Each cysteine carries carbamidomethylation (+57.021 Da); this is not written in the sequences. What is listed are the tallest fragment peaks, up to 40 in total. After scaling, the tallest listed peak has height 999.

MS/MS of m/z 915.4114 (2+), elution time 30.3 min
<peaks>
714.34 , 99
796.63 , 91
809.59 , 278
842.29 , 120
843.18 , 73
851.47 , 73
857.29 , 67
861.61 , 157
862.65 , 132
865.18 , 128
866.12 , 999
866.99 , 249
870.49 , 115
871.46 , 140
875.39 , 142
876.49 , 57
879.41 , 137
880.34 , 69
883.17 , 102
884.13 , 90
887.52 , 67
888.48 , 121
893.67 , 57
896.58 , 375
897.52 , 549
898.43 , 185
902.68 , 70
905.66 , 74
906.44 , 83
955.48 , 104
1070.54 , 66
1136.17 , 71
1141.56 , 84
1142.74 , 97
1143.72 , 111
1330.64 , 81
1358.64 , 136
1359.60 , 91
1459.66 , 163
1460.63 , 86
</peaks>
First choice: PCITGCADLQVDEHSK (prob. 0.99)
PTMs: only the fixed ones
Calculated mass: 1828.8084 Da
Mass error: -0.1 ppm
Source protein: pyruvate, phosphate dikinase (CHLRE_17g734548v5, A0A2K3CR97)
Residues the ladder does not order: P1-T4, G5-C6, L9-Q10, V11-D12, E13-K16
Annotated peaks:
y6: 714.34
y8: 955.48
y9: 1070.54
y10: 1141.56
y12: 1358.64
b8: 875.39
b12: 1330.64
b8-H2O: 857.29
y7 or b15++: 842.29
y13 or b13: 1459.66
precursor-H2O++: 906.44
b8 iso1: 876.49
y12 iso1: 1359.60

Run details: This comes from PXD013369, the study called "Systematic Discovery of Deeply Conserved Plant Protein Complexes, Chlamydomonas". Organism: Chlamydomonas reinhardtii. Native lysis (liquid N2 grinding, freeze-thaw, NP40 buffer, sonication) or CelLytic PN nuclear extraction; SEC (BioSep-SEC-s4000) or mixed-bed ion exchange (PolyWAX-PolyWAX-PolyCAT); trypsin digestion (SP3 or in solution); C18 desalting; 75 min topspeed CID LC-MS/MS on Orbitrap Fusion or Fusion Lumos. The protein sample was treated with trypsin for digestion. Fragmentation technique: CID. Low-resolution MS/MS; allow 0.5 m/z on fragment masses.